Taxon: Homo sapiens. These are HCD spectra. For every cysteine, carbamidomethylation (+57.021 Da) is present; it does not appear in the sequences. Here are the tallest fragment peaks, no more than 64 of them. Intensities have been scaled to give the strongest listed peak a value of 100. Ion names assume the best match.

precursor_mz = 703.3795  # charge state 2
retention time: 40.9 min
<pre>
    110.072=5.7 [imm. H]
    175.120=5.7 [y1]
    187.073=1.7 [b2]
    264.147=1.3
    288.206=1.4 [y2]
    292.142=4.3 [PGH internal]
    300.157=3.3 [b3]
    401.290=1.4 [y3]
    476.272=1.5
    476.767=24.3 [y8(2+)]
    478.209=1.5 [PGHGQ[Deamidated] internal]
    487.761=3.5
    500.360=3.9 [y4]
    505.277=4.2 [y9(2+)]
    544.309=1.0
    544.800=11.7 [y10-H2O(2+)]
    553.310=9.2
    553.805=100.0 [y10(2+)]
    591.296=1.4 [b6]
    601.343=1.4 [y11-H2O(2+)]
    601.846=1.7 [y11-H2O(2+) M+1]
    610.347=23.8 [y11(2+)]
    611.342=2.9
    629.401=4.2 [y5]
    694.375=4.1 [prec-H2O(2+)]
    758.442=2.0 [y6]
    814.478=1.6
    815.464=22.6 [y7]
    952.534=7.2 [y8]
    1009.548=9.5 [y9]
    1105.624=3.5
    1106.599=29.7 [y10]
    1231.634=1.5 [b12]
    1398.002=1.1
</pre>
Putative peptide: ADIPGHGQ[Deamidated]EVLIR, probability 0.99
Modified residues: deamidation on Q8
Molecular formula: C61H100N18O20
Monoisotopic mass: 1404.7361 Da
Share of listed intensity explained: 92%
Backbone bonds with an ion: 11 of 12
Taxon: Homo sapiens
Residues the ladder does not order: A1-D2